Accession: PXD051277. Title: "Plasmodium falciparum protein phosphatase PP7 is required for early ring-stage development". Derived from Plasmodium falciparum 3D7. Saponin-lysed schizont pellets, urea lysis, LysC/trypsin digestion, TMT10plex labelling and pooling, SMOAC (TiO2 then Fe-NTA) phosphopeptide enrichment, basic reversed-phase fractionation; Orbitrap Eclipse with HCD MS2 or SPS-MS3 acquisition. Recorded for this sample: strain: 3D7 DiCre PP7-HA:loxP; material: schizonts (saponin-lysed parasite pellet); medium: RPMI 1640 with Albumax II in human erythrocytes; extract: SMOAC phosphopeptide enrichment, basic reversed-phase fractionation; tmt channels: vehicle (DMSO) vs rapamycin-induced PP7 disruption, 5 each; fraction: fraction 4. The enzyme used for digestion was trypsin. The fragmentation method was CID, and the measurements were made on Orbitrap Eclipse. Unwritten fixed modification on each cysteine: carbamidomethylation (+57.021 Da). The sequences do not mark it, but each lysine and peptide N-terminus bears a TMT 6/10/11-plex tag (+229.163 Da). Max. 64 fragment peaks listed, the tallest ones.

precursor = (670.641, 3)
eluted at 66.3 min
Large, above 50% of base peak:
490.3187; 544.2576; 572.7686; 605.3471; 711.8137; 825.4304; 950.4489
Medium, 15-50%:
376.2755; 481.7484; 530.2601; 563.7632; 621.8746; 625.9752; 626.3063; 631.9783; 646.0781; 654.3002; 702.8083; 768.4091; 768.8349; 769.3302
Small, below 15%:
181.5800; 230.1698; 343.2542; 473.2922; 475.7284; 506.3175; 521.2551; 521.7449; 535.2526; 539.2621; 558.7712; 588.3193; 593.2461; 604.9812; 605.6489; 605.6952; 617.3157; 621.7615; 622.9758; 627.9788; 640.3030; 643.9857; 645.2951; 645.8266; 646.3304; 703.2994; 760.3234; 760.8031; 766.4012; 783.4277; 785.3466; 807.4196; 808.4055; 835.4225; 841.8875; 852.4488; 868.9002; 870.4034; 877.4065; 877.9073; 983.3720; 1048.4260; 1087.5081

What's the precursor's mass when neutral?
Computed: 2008.901 Da. Method: (m/z − 1.00728) × 3.

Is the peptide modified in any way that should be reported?
Yes, it carries phosphorylation on S5.

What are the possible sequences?
- IYMES(+79.97)DHGYDNK - 0.99

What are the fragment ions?
y5 825.43
b8-H3PO4 2+ 572.77
b7-H3PO4 2+ 544.26
b10-H3PO4 2+ 711.81
y2 490.32
b6-H3PO4 950.45
y3 605.35
y4 768.41
y7-H2O 2+ 530.26
y6 2+ 481.75
b9-H3PO4 2+ 654.30
b11-H3PO4 2+ isotope 769.33
b11-H3PO4 2+ 768.83
y1 376.28
y11-H3PO4 2+ 785.35
b10 2+ 760.80
b4 766.40
b5-H3PO4 835.42
whole tag 230.17
y7 2+ 539.26
b2 506.32
b7-H3PO4 1087.51
b7 2+ 593.25
y5-NH3 808.41
b1 343.25
y2-NH3 473.29
y3-NH3 588.32
b6 1048.43
b8 2+ 621.76
y5-H2O 807.42

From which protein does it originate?
Uncharacterized protein (PF3D7_1337900, A0A5K1K8U7), residues 41 to 52.